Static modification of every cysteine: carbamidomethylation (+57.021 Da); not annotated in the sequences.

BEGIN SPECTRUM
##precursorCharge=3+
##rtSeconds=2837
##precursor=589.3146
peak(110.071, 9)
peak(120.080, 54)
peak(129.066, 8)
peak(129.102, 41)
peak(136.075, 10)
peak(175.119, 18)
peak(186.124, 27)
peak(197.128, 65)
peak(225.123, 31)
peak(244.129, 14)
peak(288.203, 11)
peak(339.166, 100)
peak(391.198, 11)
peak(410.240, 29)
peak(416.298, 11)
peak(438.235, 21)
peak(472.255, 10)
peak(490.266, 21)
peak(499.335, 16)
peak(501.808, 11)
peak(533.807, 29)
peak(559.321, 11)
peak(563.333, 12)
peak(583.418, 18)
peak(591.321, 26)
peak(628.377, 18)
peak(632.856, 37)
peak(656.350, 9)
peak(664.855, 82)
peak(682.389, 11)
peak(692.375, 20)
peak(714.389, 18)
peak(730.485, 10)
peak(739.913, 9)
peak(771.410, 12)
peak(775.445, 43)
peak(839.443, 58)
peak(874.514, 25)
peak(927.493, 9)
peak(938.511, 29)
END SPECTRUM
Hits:
- [-18.0106]-EINVFDKVFEM[+15.9949]KLR, probability 0.75
Peak assignments:
120.080 immonium F
175.119 y1
197.128 a2
225.123 b2
244.129 int(DK)
288.203 y2
339.166 b3
391.198 int(FDK)
410.240 a4
416.298 y3
438.235 b4
490.266 int(VFDK)
499.335 y4-CH4SO
501.808 y8-CH4SO^2
533.807 y8^2
559.321 y9-CH4SO^2
563.333 y4
591.321 y9^2
628.377 y5-CH4SO
632.856 y10-CH4SO^2
664.855 y10^2
682.389 y11-CH4SO^2
692.375 y5
714.389 y11^2
771.410 y12^2
775.445 y6-CH4SO
839.443 y6
874.514 y7-CH4SO
927.493 b8
938.511 y7

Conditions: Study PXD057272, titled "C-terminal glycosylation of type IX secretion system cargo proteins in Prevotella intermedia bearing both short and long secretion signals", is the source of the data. The sample originates from Prevotella intermedia ATCC 25611 = DSM 20706. Recorded for this sample: strain: ATCC 25611; medium: brain-heart infusion and tryptic soy broth with hemin, vitamin K and cysteine; time: 24 h growth. The protease used was trypsin. Which instrument? Orbitrap Fusion Lumos.